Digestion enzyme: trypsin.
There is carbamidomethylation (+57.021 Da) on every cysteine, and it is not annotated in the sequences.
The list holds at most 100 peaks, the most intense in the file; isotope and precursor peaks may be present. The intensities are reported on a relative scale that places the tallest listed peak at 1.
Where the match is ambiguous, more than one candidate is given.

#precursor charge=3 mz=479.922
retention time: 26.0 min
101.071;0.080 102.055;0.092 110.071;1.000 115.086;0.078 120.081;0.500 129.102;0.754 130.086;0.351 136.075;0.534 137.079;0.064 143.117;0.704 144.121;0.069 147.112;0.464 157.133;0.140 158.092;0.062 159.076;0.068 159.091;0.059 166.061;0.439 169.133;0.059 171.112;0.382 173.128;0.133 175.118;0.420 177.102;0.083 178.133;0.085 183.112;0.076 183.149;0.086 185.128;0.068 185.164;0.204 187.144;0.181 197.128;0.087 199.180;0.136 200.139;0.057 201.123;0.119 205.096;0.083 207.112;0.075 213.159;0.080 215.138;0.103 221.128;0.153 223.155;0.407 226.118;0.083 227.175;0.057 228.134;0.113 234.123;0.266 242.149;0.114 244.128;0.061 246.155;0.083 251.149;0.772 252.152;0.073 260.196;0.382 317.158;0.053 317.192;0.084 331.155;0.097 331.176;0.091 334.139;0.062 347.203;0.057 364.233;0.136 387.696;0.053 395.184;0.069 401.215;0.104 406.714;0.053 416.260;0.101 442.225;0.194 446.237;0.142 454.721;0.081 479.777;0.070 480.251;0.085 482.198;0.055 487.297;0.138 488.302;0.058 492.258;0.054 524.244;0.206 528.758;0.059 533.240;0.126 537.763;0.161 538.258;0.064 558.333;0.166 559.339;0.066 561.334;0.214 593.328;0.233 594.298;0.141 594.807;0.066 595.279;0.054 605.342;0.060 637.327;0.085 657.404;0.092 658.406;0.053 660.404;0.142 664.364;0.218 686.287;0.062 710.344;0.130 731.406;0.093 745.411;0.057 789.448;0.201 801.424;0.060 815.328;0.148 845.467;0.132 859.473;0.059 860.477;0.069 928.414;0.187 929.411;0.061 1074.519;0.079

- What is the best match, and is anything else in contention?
    IHIGTDHAGFELK (prob. 0.99)

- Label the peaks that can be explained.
  147.11 y1, 260.20 y2, 593.33 y5, 664.36 y6, 801.42 y7, 401.22 y7²⁺, 1074.52 y10, 537.76 y10²⁺, 442.23 y12³⁺, 251.15 b2, 364.23 b3, 637.33 b6, 387.70 b7²⁺, 129.10 y1-H2O, 130.09 y1-NH3, 528.76 y10-H2O²⁺, 223.16 a2, 334.14 internal GFE, 102.06 imm. E, 110.07 imm. H, 120.08 imm. F, 252.15 b2 13C